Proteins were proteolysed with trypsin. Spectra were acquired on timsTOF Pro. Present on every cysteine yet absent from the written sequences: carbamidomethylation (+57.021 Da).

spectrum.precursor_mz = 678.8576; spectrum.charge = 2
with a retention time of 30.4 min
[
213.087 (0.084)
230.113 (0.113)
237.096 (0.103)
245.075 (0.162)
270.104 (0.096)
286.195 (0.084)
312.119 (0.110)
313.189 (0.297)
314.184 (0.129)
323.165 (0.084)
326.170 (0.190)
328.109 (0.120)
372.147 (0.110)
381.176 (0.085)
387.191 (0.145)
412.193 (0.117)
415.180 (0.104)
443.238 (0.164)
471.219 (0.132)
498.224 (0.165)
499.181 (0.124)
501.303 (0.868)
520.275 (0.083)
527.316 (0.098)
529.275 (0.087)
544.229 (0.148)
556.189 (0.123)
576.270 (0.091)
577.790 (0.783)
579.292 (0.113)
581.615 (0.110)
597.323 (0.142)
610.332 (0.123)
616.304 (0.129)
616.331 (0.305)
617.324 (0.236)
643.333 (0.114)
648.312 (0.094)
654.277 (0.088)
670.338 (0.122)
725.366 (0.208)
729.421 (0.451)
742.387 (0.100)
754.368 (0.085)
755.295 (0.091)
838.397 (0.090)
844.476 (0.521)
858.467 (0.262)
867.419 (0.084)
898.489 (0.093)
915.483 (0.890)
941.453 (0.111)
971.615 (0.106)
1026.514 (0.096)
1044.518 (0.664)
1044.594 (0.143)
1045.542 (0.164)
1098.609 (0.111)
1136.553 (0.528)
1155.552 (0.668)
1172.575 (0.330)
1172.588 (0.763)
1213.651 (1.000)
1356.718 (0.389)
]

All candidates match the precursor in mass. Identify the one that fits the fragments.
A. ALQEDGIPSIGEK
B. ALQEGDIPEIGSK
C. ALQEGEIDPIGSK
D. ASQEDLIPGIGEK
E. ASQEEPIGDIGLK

Answer C: ALQEGEIDPIGSK. Tally of matched b and y ions: 5 for A, 6 for B, 9 for C, 1 for D and 1 for E.

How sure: very strong, 99%
Assignments: 213.087 internal DP, 313.189 b3, 326.170 internal IDP, 415.180 internal GEID, 501.303 y5, 577.790 y11-H2O++, 616.331 y6, 643.333 y12++, 670.338 p-NH3++, 729.421 y7, 838.397 b8-H2O, 858.467 y8, 915.483 y9, 1026.514 y10-H2O, 1044.518 y10, 1155.552 y11-NH3, 1172.575 y11